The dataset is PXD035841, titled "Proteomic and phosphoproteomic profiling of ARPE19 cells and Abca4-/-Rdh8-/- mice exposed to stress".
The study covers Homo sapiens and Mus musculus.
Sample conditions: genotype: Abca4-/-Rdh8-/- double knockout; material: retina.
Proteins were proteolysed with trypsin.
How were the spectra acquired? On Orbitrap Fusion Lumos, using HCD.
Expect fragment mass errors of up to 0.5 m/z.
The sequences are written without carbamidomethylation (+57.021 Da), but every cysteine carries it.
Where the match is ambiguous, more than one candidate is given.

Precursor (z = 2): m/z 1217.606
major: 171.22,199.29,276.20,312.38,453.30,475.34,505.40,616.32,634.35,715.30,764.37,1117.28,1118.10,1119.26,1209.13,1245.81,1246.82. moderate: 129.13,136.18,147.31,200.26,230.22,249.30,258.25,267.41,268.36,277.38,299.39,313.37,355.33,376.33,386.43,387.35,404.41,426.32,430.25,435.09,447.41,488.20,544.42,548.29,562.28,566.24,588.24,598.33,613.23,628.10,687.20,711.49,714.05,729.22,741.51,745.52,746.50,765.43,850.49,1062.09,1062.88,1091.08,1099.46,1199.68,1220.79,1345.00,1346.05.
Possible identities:
* VVLYSSDYYVKPVASEETQEK	99%
Molecular formula: C110H168N24O38
Monoisotopic mass: 2433.1951 Da
Intensity explained: 59%
Bonds covered: 14 of 20
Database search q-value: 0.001
Protein's organism: Mus musculus
Neutral mass: 2433.197 Da
Residues whose order the peaks leave open: S6-D7, P12-A14, S15-E16
What each peak is: b2 199.29 | b3 312.38 | y4 505.40 | y11 1245.81 | a2 171.22 | b7 764.37 | y10 1117.28 | y5 634.35 | y2 276.20 | b4 475.34 | y5-H2O 616.32 | y11 13C 1246.82 | y3 404.41 | a4 447.41 | immonium Y 136.18 | y2-H2O 258.25 | y12 1345.00 | y3-NH3 387.35 | y3-H2O 386.43 | y1-H2O 129.13 | b7 13C 765.43 | y18^2+ 1062.09 | y1 147.31 | b5 562.28 | b5-H2O 544.42 | y6-H2O or y13-H2O^2+ 745.52 | y7 850.49 | y12 13C 1346.05